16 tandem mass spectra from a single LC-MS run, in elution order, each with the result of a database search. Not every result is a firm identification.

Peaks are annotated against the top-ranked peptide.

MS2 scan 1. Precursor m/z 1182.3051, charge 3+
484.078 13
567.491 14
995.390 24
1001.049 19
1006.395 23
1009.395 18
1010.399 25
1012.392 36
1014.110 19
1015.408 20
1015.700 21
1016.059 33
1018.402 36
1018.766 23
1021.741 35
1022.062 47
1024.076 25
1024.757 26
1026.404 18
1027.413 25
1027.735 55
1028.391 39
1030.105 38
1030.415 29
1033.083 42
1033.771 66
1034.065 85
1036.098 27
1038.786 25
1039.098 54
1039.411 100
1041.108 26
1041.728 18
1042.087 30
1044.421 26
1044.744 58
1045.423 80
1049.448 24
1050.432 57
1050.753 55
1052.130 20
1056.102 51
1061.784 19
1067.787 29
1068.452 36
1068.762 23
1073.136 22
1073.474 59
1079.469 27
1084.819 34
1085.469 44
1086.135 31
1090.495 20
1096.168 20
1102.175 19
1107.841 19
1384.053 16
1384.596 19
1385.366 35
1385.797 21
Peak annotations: no ion series assigned
Assignment: unidentified

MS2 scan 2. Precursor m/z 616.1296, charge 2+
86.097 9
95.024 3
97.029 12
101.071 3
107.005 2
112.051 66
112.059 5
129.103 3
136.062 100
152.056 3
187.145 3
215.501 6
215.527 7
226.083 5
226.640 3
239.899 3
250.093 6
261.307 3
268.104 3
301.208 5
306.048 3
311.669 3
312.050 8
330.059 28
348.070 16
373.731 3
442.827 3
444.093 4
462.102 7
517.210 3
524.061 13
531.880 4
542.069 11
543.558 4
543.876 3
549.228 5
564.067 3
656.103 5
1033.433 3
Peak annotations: no ion series assigned
Assignment: none found

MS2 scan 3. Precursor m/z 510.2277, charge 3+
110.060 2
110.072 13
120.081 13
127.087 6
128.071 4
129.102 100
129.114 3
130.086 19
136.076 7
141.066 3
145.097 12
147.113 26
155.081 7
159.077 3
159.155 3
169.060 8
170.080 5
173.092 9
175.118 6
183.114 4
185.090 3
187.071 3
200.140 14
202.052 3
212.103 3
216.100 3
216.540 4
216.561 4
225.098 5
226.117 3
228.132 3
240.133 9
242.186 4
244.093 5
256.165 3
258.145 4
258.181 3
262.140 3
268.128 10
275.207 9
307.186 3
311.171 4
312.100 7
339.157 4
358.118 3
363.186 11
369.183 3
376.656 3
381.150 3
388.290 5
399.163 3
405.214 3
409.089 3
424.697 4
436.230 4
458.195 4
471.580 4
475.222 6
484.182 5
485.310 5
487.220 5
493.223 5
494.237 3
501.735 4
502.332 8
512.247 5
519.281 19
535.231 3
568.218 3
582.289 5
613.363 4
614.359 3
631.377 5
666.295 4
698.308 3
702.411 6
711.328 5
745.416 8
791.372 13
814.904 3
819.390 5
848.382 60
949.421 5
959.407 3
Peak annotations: no ion series assigned
Assignment: no confident match

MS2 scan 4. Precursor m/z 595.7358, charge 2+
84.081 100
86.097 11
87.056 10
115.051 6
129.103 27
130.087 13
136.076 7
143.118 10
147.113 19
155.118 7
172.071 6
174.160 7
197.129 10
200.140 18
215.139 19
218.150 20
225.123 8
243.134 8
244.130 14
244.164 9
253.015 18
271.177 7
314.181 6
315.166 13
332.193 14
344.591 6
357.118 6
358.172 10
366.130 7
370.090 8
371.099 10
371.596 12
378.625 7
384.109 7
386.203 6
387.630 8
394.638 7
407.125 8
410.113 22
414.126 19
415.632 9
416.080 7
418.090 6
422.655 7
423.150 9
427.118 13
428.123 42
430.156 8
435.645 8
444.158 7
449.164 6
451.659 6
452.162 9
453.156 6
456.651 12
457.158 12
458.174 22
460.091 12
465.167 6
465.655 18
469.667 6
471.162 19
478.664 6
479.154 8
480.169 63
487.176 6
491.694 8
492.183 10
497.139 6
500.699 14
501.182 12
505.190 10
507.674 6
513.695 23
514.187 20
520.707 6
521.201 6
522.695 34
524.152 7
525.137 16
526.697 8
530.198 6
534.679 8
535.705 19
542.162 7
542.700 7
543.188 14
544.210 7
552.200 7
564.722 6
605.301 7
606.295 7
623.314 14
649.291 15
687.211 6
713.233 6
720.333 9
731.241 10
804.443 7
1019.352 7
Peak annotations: no ion series assigned
Assignment: unknown

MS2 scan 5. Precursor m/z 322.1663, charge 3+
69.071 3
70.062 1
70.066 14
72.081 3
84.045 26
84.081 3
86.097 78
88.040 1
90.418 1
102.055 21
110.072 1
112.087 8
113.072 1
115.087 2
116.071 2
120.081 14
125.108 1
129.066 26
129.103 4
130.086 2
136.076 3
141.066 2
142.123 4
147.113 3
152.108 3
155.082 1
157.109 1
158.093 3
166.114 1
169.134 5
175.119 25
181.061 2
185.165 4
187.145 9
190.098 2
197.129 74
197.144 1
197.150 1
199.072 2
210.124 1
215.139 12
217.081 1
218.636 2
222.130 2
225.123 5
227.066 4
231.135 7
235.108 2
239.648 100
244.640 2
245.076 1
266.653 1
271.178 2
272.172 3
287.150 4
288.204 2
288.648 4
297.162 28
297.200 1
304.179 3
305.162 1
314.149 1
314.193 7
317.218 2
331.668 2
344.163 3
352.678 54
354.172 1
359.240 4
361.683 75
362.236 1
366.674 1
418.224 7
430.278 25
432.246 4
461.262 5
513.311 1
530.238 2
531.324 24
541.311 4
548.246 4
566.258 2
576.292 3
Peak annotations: [(175.119, "y1"), (166.114, "y2++"), (239.648, "y3++"), (297.162, "y4++"), (361.683, "y5++"), (418.224, "y6++"), (157.109, "y1-H2O"), (158.093, "y1-NH3"), (314.193, "y2-NH3"), (461.262, "y3-NH3"), (231.135, "y3-NH3++"), (576.292, "y4-NH3"), (288.648, "y4-NH3++"), (352.678, "y5-H2O++"), (225.123, "b2-H2O"), (102.055, "a1"), (215.139, "a2"), (217.081, "internal ED-CO"), (227.066, "internal ED-H2O"), (245.076, "internal ED"), (304.179, "internal FR"), (548.246, "internal EDFR"), (84.045, "imm E-H2O"), (86.097, "imm L/I"), (88.040, "imm D"), (112.087, "imm R-NH3"), (120.081, "imm F")]
Assignment: EIEDFRR
P(correct): 99%
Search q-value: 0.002
Order not fixed by the main ion series: none

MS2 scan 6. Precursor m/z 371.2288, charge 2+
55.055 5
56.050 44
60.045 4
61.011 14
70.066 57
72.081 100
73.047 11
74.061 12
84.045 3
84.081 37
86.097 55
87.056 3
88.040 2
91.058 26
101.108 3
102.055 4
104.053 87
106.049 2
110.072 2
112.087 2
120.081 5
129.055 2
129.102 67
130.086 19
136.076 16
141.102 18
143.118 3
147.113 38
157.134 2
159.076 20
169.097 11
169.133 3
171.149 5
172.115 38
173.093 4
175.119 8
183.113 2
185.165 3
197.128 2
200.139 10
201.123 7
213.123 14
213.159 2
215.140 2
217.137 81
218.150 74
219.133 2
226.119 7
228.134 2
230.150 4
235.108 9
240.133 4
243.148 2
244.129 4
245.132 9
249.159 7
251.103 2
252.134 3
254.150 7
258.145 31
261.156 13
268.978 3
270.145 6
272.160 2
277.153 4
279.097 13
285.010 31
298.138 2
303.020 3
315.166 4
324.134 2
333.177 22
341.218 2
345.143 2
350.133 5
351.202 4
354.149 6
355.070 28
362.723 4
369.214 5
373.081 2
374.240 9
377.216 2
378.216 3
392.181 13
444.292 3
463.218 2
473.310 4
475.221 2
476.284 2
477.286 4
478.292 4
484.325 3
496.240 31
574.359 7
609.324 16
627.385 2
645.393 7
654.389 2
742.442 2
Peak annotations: no ion series assigned
Assignment: not identified

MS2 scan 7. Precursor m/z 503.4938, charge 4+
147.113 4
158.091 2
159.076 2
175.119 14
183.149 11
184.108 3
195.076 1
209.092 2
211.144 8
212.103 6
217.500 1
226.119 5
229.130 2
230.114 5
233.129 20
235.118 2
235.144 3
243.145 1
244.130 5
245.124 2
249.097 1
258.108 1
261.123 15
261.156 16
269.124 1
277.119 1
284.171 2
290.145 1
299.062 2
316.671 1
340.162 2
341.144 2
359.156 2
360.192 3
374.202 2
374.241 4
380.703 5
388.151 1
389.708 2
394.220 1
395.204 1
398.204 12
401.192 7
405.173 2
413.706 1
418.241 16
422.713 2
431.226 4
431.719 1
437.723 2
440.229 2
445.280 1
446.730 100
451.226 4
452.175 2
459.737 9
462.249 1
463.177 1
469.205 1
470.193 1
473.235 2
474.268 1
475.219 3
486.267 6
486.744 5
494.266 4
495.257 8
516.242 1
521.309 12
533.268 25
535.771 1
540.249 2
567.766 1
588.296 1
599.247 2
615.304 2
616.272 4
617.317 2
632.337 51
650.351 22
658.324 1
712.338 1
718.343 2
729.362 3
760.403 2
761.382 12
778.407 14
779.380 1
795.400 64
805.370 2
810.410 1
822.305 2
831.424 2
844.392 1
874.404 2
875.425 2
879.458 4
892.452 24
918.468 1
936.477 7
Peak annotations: no ion series assigned
Assignment: unidentified
Several fragments fit a peptide of similar m/z: LPYVDKDR, 2+, precursor 503.27. Ions: y1 175.119, b2 211.144, y2 290.145, y3 418.241, y4 533.268, y5 632.337, y6 795.400, b7 831.424, y7 892.452

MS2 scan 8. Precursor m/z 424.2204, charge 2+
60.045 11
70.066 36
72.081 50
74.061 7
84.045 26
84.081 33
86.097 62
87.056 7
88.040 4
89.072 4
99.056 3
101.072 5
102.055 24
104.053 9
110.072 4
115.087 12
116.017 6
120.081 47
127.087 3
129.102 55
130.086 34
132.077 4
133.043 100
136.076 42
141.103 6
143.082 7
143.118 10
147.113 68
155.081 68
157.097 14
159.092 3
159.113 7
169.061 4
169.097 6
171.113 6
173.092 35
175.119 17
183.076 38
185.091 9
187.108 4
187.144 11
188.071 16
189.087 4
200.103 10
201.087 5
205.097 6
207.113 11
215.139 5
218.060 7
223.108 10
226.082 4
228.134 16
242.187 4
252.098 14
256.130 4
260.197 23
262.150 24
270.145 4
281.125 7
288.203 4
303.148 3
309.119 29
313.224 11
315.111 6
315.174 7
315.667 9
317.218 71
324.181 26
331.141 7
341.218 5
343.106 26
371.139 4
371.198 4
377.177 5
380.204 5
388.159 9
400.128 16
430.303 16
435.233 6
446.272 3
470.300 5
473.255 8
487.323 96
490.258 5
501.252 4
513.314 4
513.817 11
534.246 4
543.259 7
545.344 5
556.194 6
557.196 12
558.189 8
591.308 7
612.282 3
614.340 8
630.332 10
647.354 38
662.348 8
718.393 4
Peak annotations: no ion series assigned
Assignment: unassigned

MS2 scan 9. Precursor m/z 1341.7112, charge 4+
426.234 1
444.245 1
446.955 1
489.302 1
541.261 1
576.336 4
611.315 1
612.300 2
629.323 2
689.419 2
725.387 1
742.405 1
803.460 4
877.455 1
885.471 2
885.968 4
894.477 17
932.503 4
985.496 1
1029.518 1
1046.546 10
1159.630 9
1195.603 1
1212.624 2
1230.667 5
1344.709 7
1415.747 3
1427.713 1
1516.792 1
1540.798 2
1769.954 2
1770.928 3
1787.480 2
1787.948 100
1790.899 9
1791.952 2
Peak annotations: no ion series assigned
Assignment: unknown

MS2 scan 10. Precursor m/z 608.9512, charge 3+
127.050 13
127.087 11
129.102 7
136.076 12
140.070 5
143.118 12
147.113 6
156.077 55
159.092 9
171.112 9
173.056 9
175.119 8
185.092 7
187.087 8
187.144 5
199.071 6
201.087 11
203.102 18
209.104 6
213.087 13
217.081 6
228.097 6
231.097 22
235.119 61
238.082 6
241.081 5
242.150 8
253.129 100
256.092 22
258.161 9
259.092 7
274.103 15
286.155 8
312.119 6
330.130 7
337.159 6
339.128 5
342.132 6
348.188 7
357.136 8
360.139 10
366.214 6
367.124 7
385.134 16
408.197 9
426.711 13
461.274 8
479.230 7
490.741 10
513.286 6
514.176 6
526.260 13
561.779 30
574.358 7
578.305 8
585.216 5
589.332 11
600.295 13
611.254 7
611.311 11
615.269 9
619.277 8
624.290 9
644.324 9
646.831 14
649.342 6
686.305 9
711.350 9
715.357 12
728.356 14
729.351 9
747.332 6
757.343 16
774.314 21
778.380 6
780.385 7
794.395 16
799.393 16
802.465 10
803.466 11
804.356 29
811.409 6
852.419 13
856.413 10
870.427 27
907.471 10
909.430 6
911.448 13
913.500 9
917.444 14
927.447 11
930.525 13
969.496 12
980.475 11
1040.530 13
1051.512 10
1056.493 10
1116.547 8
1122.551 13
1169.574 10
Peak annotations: no ion series assigned
Assignment: unassigned
Several fragments fit a peptide of similar m/z: VWQDIILNSK, 2+, precursor 608.34. Ions: y1 147.113, b2 286.155, y3 348.188, y4 461.274, y5 574.358, y7 802.465, y8 930.525

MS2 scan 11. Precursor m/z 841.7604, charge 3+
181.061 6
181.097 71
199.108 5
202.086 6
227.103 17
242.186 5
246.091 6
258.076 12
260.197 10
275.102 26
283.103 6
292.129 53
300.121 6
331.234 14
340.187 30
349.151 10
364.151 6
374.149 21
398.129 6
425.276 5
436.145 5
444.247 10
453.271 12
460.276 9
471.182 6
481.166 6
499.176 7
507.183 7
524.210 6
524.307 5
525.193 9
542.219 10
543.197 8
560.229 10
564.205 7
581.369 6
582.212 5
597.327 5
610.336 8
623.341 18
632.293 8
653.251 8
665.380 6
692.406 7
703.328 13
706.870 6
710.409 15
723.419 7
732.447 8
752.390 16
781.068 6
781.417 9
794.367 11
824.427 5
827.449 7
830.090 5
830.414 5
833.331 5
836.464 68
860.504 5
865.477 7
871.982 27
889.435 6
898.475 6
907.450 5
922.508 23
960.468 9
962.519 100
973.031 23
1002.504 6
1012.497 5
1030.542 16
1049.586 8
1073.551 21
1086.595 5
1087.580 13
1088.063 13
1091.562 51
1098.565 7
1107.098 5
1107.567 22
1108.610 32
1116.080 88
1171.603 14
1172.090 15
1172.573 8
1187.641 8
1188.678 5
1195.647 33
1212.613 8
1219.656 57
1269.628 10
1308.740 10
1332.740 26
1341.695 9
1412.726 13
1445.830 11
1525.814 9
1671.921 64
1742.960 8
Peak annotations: no ion series assigned
Assignment: no confident match
Several fragments fit a peptide of similar m/z: YAGGDISLLPTYEER, 2+, precursor 842.41. Ions: b3 292.129, b4 349.151, y6 794.367, y7 907.450, y9 1107.567

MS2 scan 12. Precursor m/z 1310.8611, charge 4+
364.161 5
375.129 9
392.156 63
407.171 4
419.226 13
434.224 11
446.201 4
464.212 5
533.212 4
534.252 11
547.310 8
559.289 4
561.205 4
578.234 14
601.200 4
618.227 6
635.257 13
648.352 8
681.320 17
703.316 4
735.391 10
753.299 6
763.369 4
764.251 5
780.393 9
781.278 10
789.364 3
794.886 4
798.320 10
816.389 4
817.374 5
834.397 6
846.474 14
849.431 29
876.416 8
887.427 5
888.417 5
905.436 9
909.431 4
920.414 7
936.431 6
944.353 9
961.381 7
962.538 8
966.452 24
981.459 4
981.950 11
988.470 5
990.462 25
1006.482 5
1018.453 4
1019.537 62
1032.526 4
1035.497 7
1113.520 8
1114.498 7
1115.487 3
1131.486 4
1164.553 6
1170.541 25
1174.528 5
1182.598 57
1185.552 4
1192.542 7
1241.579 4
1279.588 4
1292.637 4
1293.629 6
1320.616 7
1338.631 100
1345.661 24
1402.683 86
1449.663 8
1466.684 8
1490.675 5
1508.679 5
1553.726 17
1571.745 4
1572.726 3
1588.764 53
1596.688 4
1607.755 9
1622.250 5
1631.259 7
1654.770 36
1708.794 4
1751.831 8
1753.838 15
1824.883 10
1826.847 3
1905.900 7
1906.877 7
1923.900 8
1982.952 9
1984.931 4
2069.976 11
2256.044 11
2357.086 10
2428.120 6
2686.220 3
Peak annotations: no ion series assigned
Assignment: no peptide assigned

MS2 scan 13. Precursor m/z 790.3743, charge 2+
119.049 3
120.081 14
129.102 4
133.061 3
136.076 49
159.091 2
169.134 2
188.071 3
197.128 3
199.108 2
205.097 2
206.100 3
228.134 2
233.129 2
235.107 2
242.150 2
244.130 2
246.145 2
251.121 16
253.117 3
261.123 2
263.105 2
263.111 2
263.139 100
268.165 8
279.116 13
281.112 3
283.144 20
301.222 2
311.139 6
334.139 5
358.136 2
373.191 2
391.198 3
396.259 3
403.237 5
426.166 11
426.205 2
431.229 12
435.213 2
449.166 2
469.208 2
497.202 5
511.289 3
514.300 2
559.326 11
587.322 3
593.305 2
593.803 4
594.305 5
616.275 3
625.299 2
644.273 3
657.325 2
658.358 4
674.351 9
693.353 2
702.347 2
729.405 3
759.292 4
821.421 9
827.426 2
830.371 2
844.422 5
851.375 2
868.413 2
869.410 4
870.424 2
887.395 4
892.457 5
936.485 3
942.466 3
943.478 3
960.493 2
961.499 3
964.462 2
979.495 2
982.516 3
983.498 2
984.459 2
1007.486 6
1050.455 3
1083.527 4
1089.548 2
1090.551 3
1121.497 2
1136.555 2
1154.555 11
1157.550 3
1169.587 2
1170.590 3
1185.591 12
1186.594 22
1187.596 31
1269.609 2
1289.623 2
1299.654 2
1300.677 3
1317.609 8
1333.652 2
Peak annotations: [(658.358, "y5"), (821.421, "y6"), (1007.486, "y7"), (1154.555, "y8"), (279.116, "b2"), (1136.555, "y8-H2O"), (251.121, "a2"), (120.081, "imm F"), (136.076, "imm Y"), (159.091, "imm W")]
Assignment: MFFFWYKPEER
P(correct): 45%
Other contenders: something else (55%)

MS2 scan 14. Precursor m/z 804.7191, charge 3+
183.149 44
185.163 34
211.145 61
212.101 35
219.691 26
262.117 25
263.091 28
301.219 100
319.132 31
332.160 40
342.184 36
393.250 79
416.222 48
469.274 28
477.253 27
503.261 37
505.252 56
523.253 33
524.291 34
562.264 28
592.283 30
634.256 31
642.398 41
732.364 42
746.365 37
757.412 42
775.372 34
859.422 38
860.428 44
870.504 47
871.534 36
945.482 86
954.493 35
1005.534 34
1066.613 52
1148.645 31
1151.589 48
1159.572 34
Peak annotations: no ion series assigned
Assignment: no confident match

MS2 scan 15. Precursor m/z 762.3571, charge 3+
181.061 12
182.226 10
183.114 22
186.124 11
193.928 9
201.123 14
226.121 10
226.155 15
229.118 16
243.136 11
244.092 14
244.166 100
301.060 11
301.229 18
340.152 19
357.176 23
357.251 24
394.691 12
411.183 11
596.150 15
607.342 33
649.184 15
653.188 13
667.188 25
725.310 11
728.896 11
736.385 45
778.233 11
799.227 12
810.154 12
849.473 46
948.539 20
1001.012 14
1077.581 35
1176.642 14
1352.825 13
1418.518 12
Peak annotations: no ion series assigned
Assignment: none found

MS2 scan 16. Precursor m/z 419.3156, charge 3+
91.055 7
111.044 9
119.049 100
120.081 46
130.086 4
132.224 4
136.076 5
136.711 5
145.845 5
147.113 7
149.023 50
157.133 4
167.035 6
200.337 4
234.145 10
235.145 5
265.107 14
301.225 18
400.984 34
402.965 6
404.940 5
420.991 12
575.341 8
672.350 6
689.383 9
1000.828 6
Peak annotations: no ion series assigned
Assignment: none found

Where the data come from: Sample organism: Segatella baroniae B14. Sample conditions: strain: B14; material: cells; medium: M2-B. For digestion, trypsin was used. The instrument in this experiment was Q Exactive HF; ions were fragmented by HCD.